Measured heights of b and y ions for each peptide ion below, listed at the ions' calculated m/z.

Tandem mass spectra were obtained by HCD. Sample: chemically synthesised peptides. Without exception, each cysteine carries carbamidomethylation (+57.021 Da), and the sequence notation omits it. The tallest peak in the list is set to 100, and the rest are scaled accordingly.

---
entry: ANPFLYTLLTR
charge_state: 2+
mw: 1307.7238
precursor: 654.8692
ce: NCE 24
mass_to_charge: [175.119,186.087,276.167,283.140,389.251,430.208,502.335,543.293,562.329,603.382,706.356,766.446,807.404,879.530,1026.598,1123.651]
int: [4,12,5,3,4,5,2,8,100,8,5,22,6,9,4,10]
label: ["y1+","b2+","y2+","b3+","y3+","b4+","y4+","b5+","y9++","y5+","b6+","y6+","b7+","y7+","y8+","y9+"]

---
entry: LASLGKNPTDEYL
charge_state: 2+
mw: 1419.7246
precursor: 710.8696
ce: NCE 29
mass_to_charge: [132.102,185.128,272.160,295.165,385.245,424.208,441.756,442.266,499.269,563.791,570.361,575.293,618.809,645.322,684.404,737.335,781.457,851.378,882.504,979.473,997.531,1036.495,1126.574,1149.579,1236.611,1289.637,1307.648]
int: [22,84,56,99,6,3,2,7,16,24,12,3,3,5,36,35,2,10,10,12,22,58,100,15,34,11,8]
label: ["y1+","b2+","b3+","y2+","b4+","y3+","b9++","b5+","b10++","b11++","b6+","y10++","y11++","b12++","b7+","y6+","b8+","y7+","b9+","y8+","b10+","y9+","b11+","y10+","y11+","b12+","y12+"]

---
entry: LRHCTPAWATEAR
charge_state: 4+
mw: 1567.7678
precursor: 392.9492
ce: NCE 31
mass_to_charge: [175.119,204.129,246.156,270.192,284.145,334.668,341.504,365.184,375.199,383.195,407.251,418.713,476.246,511.753,547.272,547.283,567.282,668.330,836.420]
int: [93,12,91,16,6,40,4,5,71,9,25,56,100,12,46,46,11,36,39]
label: ["y1+","b3++","y2+","b2+","b4++","b5++","b8+++","b9+++","y3+","b6++","b3+","b7++","y4+","b8++","b9++","y5+","b4+","b5+","b7+"]

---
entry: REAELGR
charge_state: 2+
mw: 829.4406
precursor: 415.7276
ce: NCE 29
mass_to_charge: [175.119,345.224,486.231,545.304,599.315,656.336,674.347]
int: [100,22,61,18,24,22,22]
label: ["y1+","y3+","b4+","y5+","b5+","b6+","y6+"]

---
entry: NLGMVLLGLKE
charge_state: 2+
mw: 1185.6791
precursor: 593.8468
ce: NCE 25
mass_to_charge: [148.060,228.134,276.155,285.156,389.239,416.196,446.261,451.773,480.283,515.265,520.320,536.825,559.345,628.349,672.429,741.433,771.497,798.454,902.538,911.538,959.559,1039.633,1072.643]
int: [5,63,20,23,3,10,19,1,1,7,2,5,13,4,19,2,22,2,11,5,100,1,1]
label: ["y1+","b2+","y2+","b3+","y3+","b4+","y4+","y8++","y9++","b5+","b10++","y10++","y5+","b6+","y6+","b7+","y7+","b8+","y8+","b9+","y9+","b10+","y10+"]

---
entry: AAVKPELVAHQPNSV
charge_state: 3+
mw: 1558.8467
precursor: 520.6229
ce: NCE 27
mass_to_charge: [118.086,143.081,205.118,242.150,298.674,355.216,370.245,404.750,416.214,508.798,544.273,572.827,595.812,596.340,621.354,678.375,709.424,721.891,744.912,752.369,808.493,851.437,879.530,1016.589,1144.647,1190.616]
int: [36,17,44,7,3,7,4,4,5,12,1,87,3,29,6,100,65,61,1,10,8,3,8,7,9,2]
label: ["y1+","b2+","y2+","b3+","b6++","b7++","b4+","b8++","y4+","b10++","y5+","b11++","y11++","b6+","b12++","b13++","b7+","b14++","y14++","y7+","b8+","y8+","b9+","b10+","b11+","y11+"]

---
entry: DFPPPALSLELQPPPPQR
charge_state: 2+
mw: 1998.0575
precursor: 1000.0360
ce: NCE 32
mass_to_charge: [175.119,263.103,360.155,400.230,457.208,497.283,594.336,625.298,631.349,691.389,738.382,771.936,819.447,820.462,868.988,932.531,1061.574,1174.658,1261.690,1374.774,1445.811,1542.864,1639.917,1736.969]
int: [8,12,4,4,2,8,12,1,1,100,2,4,12,80,76,12,13,9,23,8,4,28,25,1]
label: ["y1+","b2+","b3+","y3+","b4+","y4+","y5+","b6+","y11++","y6+","b7+","y14++","y7+","y15++","y16++","y8+","y9+","y10+","y11+","y12+","y13+","y14+","y15+","y16+"]